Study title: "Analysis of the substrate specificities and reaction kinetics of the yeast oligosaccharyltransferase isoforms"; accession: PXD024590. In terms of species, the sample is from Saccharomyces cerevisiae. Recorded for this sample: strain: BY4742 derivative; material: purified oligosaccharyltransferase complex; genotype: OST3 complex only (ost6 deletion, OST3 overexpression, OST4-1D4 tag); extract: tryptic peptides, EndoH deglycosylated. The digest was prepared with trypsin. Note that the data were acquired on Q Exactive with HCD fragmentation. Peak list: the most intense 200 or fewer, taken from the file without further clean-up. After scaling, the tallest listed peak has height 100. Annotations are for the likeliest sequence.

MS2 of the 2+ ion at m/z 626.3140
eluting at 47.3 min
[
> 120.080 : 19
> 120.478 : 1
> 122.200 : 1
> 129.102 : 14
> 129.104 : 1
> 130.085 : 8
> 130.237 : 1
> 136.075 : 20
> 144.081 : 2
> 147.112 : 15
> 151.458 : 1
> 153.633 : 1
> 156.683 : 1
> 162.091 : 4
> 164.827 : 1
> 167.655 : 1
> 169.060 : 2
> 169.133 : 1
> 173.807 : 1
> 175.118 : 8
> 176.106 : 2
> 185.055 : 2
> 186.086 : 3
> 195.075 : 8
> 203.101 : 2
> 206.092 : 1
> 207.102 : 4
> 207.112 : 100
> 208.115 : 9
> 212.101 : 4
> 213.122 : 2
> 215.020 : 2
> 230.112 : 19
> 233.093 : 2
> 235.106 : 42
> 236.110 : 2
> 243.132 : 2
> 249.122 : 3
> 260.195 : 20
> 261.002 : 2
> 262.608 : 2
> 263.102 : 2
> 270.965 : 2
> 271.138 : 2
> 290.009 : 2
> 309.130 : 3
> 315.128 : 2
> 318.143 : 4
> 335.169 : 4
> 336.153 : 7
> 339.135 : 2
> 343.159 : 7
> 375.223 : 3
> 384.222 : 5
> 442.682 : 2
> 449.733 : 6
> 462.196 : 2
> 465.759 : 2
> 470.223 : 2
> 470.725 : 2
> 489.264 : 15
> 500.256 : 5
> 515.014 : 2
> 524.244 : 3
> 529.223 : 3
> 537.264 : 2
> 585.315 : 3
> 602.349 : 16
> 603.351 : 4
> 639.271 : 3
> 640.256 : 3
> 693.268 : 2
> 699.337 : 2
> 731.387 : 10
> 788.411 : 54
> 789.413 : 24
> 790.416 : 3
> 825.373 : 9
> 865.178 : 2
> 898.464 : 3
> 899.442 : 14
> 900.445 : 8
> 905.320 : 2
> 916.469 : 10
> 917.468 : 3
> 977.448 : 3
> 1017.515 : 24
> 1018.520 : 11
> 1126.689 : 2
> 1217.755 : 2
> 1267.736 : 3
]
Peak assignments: {"147.112": "y1", "260.195": "y2", "375.223": "y3", "489.264": "y4", "602.349": "y5", "731.387": "y6", "788.411": "y7", "916.469": "y8", "1017.515": "y9", "235.106": "b2", "336.153": "b3", "129.102": "y1-H2O", "130.085": "y1-NH3", "585.315": "y5-NH3", "898.464": "y8-H2O", "899.442": "y8-NH3", "449.733": "y8-H2O(2+)", "500.256": "y9-H2O(2+)", "318.143": "b3-H2O", "207.112": "a2", "186.086": "QG internal", "212.101": "TQ-H2O internal", "230.112": "TQ internal", "243.132": "EL internal", "249.122": "FT internal", "315.128": "QGE internal", "343.159": "LND internal", "120.080": "immonium F", "208.115": "a2+i", "236.110": "b2+i", "603.351": "y5+i", "789.413": "y7+i", "790.416": "y7+2i", "900.445": "y8-NH3+i", "917.468": "y8+i", "1018.520": "y9+i"}
Candidate peptides:
1. SFTQGELNDLK - 99%
Mass error: -0.7 ppm
Matched intensity: 77%
Species: Saccharomyces cerevisiae
Specificity: one end was not made by the enzyme
Residues the ladder does not order: S1-F2